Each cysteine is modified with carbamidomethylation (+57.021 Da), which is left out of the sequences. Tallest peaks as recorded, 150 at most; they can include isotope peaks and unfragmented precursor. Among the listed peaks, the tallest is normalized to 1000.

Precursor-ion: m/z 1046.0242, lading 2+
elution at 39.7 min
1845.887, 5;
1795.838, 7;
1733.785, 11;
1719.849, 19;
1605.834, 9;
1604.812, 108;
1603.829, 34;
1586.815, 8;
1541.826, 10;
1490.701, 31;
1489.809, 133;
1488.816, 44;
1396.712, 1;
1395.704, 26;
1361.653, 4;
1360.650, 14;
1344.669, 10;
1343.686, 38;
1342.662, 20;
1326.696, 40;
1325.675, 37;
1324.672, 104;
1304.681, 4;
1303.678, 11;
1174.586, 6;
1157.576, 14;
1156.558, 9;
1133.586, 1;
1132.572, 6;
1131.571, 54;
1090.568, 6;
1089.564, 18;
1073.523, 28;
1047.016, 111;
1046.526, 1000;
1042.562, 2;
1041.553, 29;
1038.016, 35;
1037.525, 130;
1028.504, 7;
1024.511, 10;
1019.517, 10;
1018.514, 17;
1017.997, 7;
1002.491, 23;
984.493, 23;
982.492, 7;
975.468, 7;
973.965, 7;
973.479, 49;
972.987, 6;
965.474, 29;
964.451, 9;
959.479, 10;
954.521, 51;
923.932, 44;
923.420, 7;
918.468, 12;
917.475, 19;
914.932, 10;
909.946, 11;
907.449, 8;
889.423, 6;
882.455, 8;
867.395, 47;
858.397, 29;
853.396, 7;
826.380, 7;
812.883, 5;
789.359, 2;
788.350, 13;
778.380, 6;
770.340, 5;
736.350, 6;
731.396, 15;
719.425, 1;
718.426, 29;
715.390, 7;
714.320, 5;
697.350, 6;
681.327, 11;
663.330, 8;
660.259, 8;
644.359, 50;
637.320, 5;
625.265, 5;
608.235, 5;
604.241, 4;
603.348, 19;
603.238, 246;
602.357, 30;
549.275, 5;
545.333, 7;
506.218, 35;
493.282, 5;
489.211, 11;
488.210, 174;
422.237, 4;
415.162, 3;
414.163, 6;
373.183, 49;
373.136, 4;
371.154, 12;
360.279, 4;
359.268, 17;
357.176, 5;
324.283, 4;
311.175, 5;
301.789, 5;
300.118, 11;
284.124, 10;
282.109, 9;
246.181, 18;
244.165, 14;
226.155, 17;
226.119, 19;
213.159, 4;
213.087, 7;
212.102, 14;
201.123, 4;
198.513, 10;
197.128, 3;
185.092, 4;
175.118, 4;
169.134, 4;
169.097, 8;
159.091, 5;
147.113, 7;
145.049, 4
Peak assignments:
y1+ +K	147.113
y2+ +V	246.181
y3+ +I	359.268
y5+ +GE	545.333
y6+ +G	602.357
y7+ +E	731.396
y8+ +W	917.475
y9+ +T	1018.514
y10+ +A	1089.564
y12+ +TI	1303.678
y14+ +GK	1488.816
y15+ +N(+0.98)	1603.829
b3+ +RTD	373.183
b4+ +D	488.210
b5+ +N(+0.98)	603.238
b6+ +G	660.259
b7+ +K	788.350
b9+ +TI	1002.491
b10+ +A	1073.523
b11+ +T	1174.586
b12+ +W	1360.650
b17+	1845.887
b17++	923.420
b18++ +V	972.987
y15-NH3+	1586.815
b7-H2O+	770.340
b9-H2O+	984.493
b11-H2O+	1156.558
b12-H2O+	1342.662
b13-H2O++	736.350
b16-NH3++	858.397
b17-NH3++	914.932
b18-NH3++	964.451
p-NH3++	1037.525
int(IV)	213.159
int(GGEI)	357.176
int(EGGE)	373.136
Imm-W	159.091
b4+ 13C	489.211
b5+ 13C	604.241
b7+ 13C	789.359
y9+ 13C	1019.517
y10+ 13C	1090.568
y12+ 13C	1304.681
b12+ 13C	1361.653
Likeliest peptide: RTDDN(+0.98)GKTIATWEGGEIVK (prob. 0.99)
Formula: C89H143N25O33 | Calculated monoisotopic mass: 2090.0280 Da | Precursor mass error: +2.8 ppm | Matched intensity: 31% | Backbone bonds with an ion: 14 of 18 | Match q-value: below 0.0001 | Stretches of unproven order: R1-D3, T8-I9, G15-E16

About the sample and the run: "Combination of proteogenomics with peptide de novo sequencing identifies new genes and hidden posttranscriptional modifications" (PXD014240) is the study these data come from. Biological source: Sordaria macrospora. Enzymatic digestion was performed using trypsin.